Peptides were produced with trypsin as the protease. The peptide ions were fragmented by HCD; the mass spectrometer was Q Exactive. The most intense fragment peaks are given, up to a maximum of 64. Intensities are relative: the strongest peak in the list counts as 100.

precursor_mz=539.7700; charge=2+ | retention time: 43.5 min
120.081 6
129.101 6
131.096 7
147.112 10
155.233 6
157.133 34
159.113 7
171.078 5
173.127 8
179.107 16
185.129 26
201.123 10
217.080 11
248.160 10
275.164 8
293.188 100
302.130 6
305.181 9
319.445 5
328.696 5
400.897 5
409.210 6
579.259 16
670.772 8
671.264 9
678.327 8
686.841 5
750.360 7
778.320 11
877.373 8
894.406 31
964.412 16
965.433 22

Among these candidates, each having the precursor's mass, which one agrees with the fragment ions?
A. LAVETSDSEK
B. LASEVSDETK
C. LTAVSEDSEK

Selected: B, LASEVSDETK.

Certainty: very strong, 99%
Assigned peaks: 147.112: y1 +K; 248.160: y2 +T; 579.259: y5 +SDE; 678.327: y6 +V; 894.406: y8 +SE; 965.433: y9 +A; 185.129: b2 +LA; 129.101: y1-H2O; 877.373: y8-NH3; 157.133: a2